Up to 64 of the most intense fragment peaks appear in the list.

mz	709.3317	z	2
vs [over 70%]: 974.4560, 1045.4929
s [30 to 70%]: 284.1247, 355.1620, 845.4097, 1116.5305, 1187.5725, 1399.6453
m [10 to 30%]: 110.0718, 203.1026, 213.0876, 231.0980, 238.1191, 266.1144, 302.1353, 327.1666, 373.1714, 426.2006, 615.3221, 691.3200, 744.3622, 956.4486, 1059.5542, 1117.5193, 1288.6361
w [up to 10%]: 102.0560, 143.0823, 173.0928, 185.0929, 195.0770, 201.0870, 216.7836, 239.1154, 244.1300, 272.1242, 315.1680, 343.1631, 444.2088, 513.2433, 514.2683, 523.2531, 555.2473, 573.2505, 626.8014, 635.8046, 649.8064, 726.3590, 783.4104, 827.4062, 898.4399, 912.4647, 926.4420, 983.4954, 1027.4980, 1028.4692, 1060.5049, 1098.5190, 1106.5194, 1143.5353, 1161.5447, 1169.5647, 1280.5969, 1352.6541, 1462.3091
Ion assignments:
ion	m/z
y4	514.2683
y5 +T	615.3221
y6 +E	744.3622
y7 +T	845.4097
y8 +E	974.4560
y9 +A	1045.4929
y9 2+	523.2531
y10 +A	1116.5305
y11 +A	1187.5725
y12 +T	1288.6361
b2 +ET	231.0980
b3 +A	302.1353
b4 +A	373.1714
b5 +A	444.2088
b6 +E	573.2505
b10	1060.5049
b11 +T	1161.5447
b12 2+ +H	649.8064
y2-H2O	239.1154
y6-H2O	726.3590
y7-H2O	827.4062
y8-H2O	956.4486
y9-H2O	1027.4980
y9-NH3	1028.4692
y10-H2O	1098.5190
y11-H2O	1169.5647
y12-H2O 2+	635.8046
b2-H2O	213.0876
b3-H2O	284.1247
b4-H2O	355.1620
b5-H2O	426.2006
b6-H2O	555.2473
b11-H2O	1143.5353
b12-H2O	1280.5969
a1	102.0560
a2	203.1026
int. AA	143.0823
int. TA	173.0928
int. AE	201.0870
int. TAA	244.1300
int. AAE	272.1242
int. TAAA	315.1680
int. AAAE	343.1631
imm(H)	110.0718
Match: ETAAAETETRTHT, 99%
Molecular formula: C56H92N18O25; Theoretical neutral mass: 1416.6481 Da; Precursor error: +0.5 ppm; Cleavages seen: 12 of 12; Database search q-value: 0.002; Protein's organism: Homo sapiens; Measured neutral mass: 1416.649 Da; Stretches of unproven order: none

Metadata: Organism: Homo sapiens. Conditions of this sample: extract: MHC class I immunoprecipitated peptides. No protease was used to prepare these peptides. The measurements were made on orbitrap.